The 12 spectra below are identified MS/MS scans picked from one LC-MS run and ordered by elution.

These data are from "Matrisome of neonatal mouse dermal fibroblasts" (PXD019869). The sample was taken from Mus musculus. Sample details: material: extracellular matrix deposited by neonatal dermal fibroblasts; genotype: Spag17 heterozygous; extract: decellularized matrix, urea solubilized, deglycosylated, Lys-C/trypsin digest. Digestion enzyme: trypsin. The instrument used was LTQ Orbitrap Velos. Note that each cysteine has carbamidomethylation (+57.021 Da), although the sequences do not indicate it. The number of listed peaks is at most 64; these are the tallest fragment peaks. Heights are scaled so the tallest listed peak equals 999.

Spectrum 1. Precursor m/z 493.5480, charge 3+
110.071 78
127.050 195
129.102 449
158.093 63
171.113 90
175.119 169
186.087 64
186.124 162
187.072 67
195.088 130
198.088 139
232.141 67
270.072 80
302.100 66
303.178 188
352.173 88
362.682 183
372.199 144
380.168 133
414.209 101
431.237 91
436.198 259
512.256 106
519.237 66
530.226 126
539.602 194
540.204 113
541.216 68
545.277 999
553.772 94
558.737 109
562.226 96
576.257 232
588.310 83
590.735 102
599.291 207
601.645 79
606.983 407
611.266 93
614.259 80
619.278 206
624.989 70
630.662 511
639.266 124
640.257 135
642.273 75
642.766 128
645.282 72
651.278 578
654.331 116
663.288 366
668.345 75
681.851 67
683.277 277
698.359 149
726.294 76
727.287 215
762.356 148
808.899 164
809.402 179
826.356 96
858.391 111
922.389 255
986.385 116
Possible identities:
1. IGQGHCVSGM(ox)GM(ox)GR: almost certain, 99%
Protein's organism: Mus musculus
Order taken from the database: G9-M10, G11-M12
Fragment assignments: {"651.278": "y13-CH4SO^2", "663.288": "y7-CH4SO", "683.277": "y13^2", "436.198": "y4", "922.389": "y9-CH4SO", "576.257": "y6-CH4SO", "727.287": "y7", "175.119": "y1", "762.356": "y8-CH4SO", "372.199": "y4-CH4SO", "640.257": "y6", "530.226": "y10-CH4SO^2", "986.385": "y9", "558.737": "y11-CH4SO^2", "590.735": "y11^2", "562.226": "y10^2", "826.356": "y8", "171.113": "b2", "110.071": "imm(H)", "232.141": "y2", "519.237": "y5-CH4SO", "158.093": "y1-NH3"}

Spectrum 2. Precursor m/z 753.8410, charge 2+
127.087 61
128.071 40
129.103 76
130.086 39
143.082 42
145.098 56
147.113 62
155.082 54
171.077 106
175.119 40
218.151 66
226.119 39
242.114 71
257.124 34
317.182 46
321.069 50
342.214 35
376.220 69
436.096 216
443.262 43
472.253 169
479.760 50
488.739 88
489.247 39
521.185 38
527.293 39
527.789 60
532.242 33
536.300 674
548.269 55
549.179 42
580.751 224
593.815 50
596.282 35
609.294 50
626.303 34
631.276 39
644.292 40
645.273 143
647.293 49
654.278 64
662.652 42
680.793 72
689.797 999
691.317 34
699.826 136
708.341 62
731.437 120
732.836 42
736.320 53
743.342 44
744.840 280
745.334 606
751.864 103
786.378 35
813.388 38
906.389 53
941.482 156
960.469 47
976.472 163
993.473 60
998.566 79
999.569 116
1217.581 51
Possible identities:
1. CCDIPSRRDEAK: almost certain, 99%
Protein's organism: Mus musculus
Order taken from the database: P5-D9
Fragment assignments: {"536.300": "y9^2", "745.334": "p-NH3^2", "744.840": "p-H2O^2", "580.751": "b9^2", "436.096": "b3", "941.482": "y8-NH3", "645.273": "b10^2", "129.103": "y1-H2O", "680.793": "b11^2", "218.151": "y2", "147.113": "y1", "527.789": "y9-NH3^2", "321.069": "b2", "479.760": "y8^2", "593.815": "y10^2", "549.179": "b4", "130.086": "y1-NH3", "527.293": "y9-H2O^2", "521.185": "a4"}

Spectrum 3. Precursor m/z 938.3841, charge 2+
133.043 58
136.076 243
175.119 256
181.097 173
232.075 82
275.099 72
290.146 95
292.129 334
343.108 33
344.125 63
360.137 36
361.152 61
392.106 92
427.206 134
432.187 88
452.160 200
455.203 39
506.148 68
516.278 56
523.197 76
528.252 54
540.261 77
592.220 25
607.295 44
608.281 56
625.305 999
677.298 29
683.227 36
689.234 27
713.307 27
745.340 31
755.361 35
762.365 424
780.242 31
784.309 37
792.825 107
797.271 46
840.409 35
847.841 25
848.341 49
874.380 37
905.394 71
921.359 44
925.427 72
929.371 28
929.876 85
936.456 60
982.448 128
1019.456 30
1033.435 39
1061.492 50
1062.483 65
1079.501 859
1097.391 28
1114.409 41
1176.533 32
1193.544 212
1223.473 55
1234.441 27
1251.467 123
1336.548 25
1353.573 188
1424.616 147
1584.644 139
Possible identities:
1. YQCACNPGYHPTHDR: almost certain, 99%
Protein's organism: Mus musculus
Order taken from the database: Y1-Q2
Fragment assignments: {"625.305": "y5", "1079.501": "y9", "762.365": "y6", "292.129": "b2", "175.119": "y1", "136.076": "imm(Y)", "1193.544": "y10", "452.160": "b3", "1353.573": "y11", "1424.616": "y12", "1584.644": "y13", "427.206": "y3", "982.448": "y8", "1251.467": "b10", "792.825": "y13^2", "290.146": "y2", "392.106": "int CAC", "432.187": "int NPGY", "929.876": "p-NH3^2", "232.075": "int CA", "523.197": "b4", "925.427": "y7", "506.148": "int CACN", "1062.483": "y9-NH3", "133.043": "imm(C(cam))", "608.281": "y5-NH3", "1223.473": "a10", "528.252": "y4", "1061.492": "y9-H2O", "848.341": "y14-NH3^2", "797.271": "b6", "607.295": "y5-H2O", "1114.409": "b9", "455.203": "int PGYH", "784.309": "y13-NH3^2", "683.227": "b5", "780.242": "b6-NH3", "745.340": "y6-NH3", "677.298": "y11^2", "1097.391": "b9-NH3", "1234.441": "b10-NH3", "1336.548": "y11-NH3"}

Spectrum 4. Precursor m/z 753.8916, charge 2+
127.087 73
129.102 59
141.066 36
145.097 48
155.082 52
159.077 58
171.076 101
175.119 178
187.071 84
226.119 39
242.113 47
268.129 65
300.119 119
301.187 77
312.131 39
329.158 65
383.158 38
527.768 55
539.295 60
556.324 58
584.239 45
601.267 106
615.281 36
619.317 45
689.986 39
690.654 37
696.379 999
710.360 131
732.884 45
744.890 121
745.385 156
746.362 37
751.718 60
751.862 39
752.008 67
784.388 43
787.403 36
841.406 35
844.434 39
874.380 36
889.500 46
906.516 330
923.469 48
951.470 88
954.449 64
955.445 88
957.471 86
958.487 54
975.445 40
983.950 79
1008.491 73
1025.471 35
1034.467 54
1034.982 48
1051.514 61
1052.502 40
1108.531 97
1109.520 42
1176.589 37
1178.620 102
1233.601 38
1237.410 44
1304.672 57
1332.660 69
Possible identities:
1. DGRSGQPGPVGPAGVR: almost certain, 99%
Protein's organism: Mus musculus
Order taken from the database: G2-R3, S4-Q6, P7-V10, P12-A13
Fragment assignments: {"696.379": "y15^2", "906.516": "y10", "175.119": "y1", "745.385": "p-NH3^2", "744.890": "p-H2O^2", "601.267": "b6", "1178.620": "y13", "951.470": "b10", "127.087": "int PG-CO", "1008.491": "b11", "1332.660": "b15", "329.158": "b3", "539.295": "y6-NH3", "556.324": "y6", "1304.672": "a15", "155.082": "int PG", "923.469": "a10", "889.500": "y10-NH3", "584.239": "b6-NH3", "312.131": "b3-NH3", "226.119": "int QP", "1233.601": "b14", "1176.589": "b13"}

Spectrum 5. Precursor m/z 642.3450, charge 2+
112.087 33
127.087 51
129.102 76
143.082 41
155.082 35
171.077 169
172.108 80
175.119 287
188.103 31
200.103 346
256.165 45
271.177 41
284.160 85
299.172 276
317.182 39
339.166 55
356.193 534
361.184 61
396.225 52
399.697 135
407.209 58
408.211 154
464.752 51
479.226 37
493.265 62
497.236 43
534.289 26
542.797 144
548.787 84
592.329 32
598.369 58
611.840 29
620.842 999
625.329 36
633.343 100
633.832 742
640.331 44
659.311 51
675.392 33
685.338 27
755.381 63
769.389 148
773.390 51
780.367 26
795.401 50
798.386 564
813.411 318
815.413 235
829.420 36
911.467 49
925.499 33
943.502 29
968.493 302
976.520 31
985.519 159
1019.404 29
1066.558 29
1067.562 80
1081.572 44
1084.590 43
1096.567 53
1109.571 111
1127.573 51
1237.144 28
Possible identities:
1. NIAGLNPKDWR: highly likely, 90%
Protein's organism: Mus musculus
Order taken from the database: N1-A3, N6-W10
Fragment assignments: {"633.832": "p-NH3^2", "798.386": "y6-NH3", "356.193": "b4", "968.493": "y8-NH3", "175.119": "y1", "299.172": "b3", "815.413": "y6", "985.519": "y8", "408.211": "y6^2", "399.697": "y6-NH3^2", "1109.571": "b10", "633.343": "p-H2O^2", "493.265": "y8^2", "339.166": "b4-NH3", "396.225": "b8-NH3^2", "464.752": "y7^2", "911.467": "y7-NH3", "1081.572": "a10", "271.177": "a3", "112.087": "imm(R-NH3)"}

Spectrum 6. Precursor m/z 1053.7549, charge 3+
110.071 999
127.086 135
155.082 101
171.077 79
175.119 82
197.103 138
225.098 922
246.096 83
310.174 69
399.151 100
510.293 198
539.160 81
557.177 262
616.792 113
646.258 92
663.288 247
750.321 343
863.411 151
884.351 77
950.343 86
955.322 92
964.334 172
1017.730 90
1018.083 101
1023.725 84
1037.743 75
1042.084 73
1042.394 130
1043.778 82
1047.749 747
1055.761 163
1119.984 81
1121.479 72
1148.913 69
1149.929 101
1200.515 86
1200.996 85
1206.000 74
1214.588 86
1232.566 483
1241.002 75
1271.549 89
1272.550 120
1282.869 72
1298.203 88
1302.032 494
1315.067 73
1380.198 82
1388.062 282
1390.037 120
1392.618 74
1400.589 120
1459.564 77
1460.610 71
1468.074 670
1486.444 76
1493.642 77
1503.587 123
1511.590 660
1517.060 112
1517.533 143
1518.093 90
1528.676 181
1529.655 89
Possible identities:
1. HSCGDGFCSRPNMCTCPSGQISPSCGSR: highly likely, 90%
Protein's organism: Mus musculus
Order taken from the database: G4-D5, G6-C8, S9-C14, P17-Q20, P23-S27
Fragment assignments: {"110.071": "imm(H)", "225.098": "b2", "1047.749": "p-H2O^3", "1468.074": "y26^2", "1511.590": "y27^2", "1302.032": "y23^2", "1232.566": "y12", "750.321": "y7", "1388.062": "y25^2", "557.177": "b5", "663.288": "y6", "964.334": "b16^2", "863.411": "y8", "197.103": "a2", "616.792": "y12^2", "646.258": "y6-NH3", "955.322": "b16-H2O^2", "175.119": "y1", "1119.984": "y20^2", "539.160": "b5-H2O", "1459.564": "y26-NH3^2", "1493.642": "y14", "884.351": "y16-NH3^2", "1392.618": "y13", "1148.913": "b20^2"}

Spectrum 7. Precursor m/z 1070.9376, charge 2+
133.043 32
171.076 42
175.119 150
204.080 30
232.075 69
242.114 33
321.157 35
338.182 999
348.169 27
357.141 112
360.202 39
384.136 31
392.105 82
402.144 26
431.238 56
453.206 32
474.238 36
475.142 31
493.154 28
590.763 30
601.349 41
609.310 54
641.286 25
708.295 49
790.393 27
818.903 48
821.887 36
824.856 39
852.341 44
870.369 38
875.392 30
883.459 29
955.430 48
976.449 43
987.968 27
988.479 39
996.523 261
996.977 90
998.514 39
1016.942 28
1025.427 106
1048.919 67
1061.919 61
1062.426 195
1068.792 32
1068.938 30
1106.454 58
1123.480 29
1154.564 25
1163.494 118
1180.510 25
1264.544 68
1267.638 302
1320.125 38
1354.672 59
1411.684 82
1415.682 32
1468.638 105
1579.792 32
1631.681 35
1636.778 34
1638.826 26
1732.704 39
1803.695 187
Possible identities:
1. CACTYGFTGPQCERDYR: almost certain, 99%
Protein's organism: Mus musculus
Order taken from the database: C1-A2, Y5-F7, P10-E13
Fragment assignments: {"338.182": "y2", "1062.426": "p-NH3^2", "1803.695": "b15", "175.119": "y1", "1163.494": "y9-NH3", "1468.638": "y12-NH3", "392.105": "b3", "232.075": "b2", "1264.544": "y10-NH3", "1061.919": "p-H2O^2", "1106.454": "y8-NH3", "609.310": "y4", "824.856": "y13^2", "1631.681": "y13-NH3", "321.157": "y2-NH3", "133.043": "a1", "453.206": "y3", "475.142": "b4-H2O", "204.080": "a2", "875.392": "y14^2", "590.763": "y9^2", "1123.480": "y8", "493.154": "b4", "1180.510": "y9", "641.286": "y10^2"}

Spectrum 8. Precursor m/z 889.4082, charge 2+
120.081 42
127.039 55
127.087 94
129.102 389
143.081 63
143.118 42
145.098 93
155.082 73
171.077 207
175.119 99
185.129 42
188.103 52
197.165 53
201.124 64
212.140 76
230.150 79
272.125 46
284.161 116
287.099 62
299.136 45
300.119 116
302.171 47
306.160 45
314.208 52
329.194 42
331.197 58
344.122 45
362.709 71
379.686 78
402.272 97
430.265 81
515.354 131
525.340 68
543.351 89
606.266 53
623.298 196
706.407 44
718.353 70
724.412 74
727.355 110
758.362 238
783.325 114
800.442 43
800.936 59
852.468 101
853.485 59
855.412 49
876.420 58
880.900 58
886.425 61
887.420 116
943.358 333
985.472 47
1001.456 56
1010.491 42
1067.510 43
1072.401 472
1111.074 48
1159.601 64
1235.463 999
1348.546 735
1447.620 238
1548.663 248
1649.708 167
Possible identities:
1. KTTVLYECCPGYMR: almost certain, 99%
Protein's organism: Mus musculus
Order taken from the database: P10-Y12
Fragment assignments: {"1235.463": "y9", "1348.546": "y10", "1072.401": "y8", "943.358": "y7", "1548.663": "y12", "1447.620": "y11", "623.298": "y5", "1649.708": "y13", "515.354": "a5", "284.161": "int TTV-H2O", "783.325": "y6", "175.119": "y1", "402.272": "a4", "127.087": "int PG-CO", "543.351": "b5", "430.265": "b4", "230.150": "b2", "212.140": "b2-H2O", "155.082": "int PG", "525.340": "b5-H2O", "201.124": "int TV", "331.197": "b3", "880.900": "p-NH3^2", "606.266": "y5-NH3", "314.208": "int TVL", "302.171": "int TTV", "306.160": "y2", "706.407": "b6"}

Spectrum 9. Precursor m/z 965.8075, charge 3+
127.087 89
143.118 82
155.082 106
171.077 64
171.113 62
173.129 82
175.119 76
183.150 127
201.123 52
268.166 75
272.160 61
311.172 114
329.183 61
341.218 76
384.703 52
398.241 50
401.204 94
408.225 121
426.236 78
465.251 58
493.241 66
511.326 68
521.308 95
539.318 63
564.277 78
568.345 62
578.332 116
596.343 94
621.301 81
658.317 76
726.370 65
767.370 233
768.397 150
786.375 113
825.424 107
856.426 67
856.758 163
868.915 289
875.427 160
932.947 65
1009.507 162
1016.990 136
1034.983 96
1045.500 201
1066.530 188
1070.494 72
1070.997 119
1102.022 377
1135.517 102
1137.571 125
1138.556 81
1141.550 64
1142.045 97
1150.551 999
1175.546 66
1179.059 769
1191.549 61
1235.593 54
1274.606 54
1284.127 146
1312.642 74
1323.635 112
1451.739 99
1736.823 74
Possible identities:
1. SIEALLEAGQAQDTQASHAEANQQQTR: highly likely, 90%
Order taken from the database: S1-I2, E3-A4, L6-E7, G9-H18, A19-T26
Fragment assignments: {"1045.500": "y9", "1066.530": "b11-NH3", "1016.990": "b20-H2O^2", "1070.997": "y20^2 iso1", "1034.983": "y19^2", "401.204": "b4", "173.129": "a2", "175.119": "y1", "1070.494": "y20^2", "1191.549": "y22^2", "1274.606": "y24-H2O^2", "201.123": "b2"}

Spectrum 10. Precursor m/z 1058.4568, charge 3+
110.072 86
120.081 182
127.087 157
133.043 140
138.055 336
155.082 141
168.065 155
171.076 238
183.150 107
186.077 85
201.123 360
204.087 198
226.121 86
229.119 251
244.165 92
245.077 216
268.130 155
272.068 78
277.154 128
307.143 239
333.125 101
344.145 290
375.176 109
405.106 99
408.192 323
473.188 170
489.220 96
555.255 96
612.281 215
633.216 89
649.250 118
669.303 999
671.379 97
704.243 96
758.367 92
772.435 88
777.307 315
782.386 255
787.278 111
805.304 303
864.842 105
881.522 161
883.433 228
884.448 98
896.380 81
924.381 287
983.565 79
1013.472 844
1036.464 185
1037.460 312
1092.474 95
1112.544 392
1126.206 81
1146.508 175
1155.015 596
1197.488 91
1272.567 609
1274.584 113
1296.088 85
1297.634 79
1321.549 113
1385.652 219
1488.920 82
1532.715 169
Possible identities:
1. DLDECQTKQHNCQFLCVNTLGGFTCK: highly likely, 90%
Protein's organism: Mus musculus
Order taken from the database: D1-L2, Q6-N18, C25-K26
Fragment assignments: {"669.303": "y6", "1272.567": "b21-H2O^2", "201.123": "a2", "408.192": "y3", "344.145": "b3", "782.386": "y7", "229.119": "b2", "307.143": "y2", "883.433": "y8", "612.281": "y5", "120.081": "imm(F)", "473.188": "b4", "133.043": "imm(C(cam))", "405.106": "int DEC", "555.255": "y4", "633.216": "b5", "110.072": "imm(H)"}

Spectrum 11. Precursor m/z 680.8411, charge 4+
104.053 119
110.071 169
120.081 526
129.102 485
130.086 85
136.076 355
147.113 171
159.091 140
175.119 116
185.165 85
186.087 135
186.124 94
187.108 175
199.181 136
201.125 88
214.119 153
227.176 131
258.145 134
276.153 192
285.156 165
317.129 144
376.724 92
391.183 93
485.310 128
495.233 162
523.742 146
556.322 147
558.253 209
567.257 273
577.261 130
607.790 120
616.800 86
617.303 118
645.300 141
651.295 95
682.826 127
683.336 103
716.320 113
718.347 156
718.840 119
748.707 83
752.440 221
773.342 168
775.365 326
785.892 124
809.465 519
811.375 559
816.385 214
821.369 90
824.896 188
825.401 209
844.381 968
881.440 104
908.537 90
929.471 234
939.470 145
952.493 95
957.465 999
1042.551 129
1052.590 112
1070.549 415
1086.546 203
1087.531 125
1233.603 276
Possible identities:
1. DVERTDGALLVNGM(ox)FFKPHWDEK: highly likely, 90%
Protein's organism: Mus musculus
Order taken from the database: D1-D6, V11-M14, P18-H19
Fragment assignments: {"957.465": "b9", "844.381": "b8", "811.375": "y6", "120.081": "imm(F)", "129.102": "y1-H2O", "1070.549": "b10", "1233.603": "y9", "929.471": "a9", "816.385": "a8", "1086.546": "y8", "276.153": "y2", "187.108": "a2", "147.113": "y1", "110.071": "imm(H)", "773.342": "b7", "214.119": "int VN", "939.470": "y7", "159.091": "imm(W)", "199.181": "int LL-CO", "258.145": "y2-H2O", "227.176": "int LL", "577.261": "y4", "1042.551": "a10", "104.053": "imm(M)", "617.303": "y9^2", "716.320": "b6", "186.124": "int VN-CO", "391.183": "y3", "130.086": "y1-NH3"}

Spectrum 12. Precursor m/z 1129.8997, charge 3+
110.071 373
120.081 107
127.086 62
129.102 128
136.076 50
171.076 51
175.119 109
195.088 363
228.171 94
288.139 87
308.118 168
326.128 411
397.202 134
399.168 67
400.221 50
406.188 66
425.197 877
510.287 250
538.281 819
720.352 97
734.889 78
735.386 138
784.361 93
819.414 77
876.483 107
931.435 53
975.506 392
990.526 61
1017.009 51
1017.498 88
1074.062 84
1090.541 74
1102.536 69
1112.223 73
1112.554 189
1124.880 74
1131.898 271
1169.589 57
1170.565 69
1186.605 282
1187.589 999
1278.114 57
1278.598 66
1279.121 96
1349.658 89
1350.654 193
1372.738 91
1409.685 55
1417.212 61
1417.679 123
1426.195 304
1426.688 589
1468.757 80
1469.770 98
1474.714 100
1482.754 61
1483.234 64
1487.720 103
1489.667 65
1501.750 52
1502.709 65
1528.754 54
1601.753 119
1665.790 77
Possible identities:
1. HGMVIPSMYNNLGLFINHYPNGVVTVNCAR: highly likely, 90%
Protein's organism: Mus musculus
Order taken from the database: H1-G2, P6-H18, P20-N21, G22-V23, T25-N27, C28-A29
Fragment assignments: {"425.197": "b4", "538.281": "b5", "1426.688": "b26-NH3^2 iso1", "326.128": "b3", "975.506": "y9", "110.071": "imm(H)", "195.088": "b2", "1426.195": "b26-NH3^2", "1186.605": "y11", "510.287": "a5", "308.118": "b3-H2O", "397.202": "a4", "175.119": "y1", "120.081": "imm(F)", "720.352": "y6", "1349.658": "y12", "288.139": "int GMV", "819.414": "y7", "406.188": "y3", "1483.234": "b27-NH3^2", "136.076": "imm(Y)"}